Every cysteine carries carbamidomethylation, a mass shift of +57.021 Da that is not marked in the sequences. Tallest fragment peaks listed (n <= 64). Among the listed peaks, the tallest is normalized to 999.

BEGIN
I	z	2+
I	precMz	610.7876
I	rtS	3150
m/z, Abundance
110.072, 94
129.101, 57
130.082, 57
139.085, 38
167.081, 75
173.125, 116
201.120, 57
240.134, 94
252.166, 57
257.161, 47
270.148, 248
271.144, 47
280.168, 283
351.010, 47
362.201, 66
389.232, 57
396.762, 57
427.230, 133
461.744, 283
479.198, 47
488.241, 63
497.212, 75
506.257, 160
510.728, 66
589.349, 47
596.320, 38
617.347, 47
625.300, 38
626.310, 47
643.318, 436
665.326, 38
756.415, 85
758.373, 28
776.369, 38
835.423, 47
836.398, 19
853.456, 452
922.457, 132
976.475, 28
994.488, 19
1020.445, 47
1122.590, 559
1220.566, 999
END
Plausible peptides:
1. SLS[Phospho]PLHGSSQK (confidence 0.99)
Monoisotopic mass: 1219.5598 Da
Stretches of unproven order: S1-L2, G7-S8, S9-K11
Annotated peaks:
ion	m/z
y3	362.20
y5	506.26
y6	643.32
y7	756.42
y8	853.46
y8^2	427.23
y9	1020.45
y9^2	510.73
b2	201.12
y1-H2O	129.10
y2-H2O	257.16
y5-H2O	488.24
y6-H2O	625.30
y9-H3PO4	922.46
y9-H3PO4^2	461.74
b3-H3PO4	270.15
b6-H3PO4	617.35
b10-H3PO4	976.48
prec	1220.57
H immonium	110.07

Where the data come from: The sample: organism: Hordeum vulgare; strain: Golden Promise; material: embryo; extract: phosphopeptide enrichment (HAMMOC, titania). Cleaved with trypsin. Mass spectrometer: TripleTOF 5600.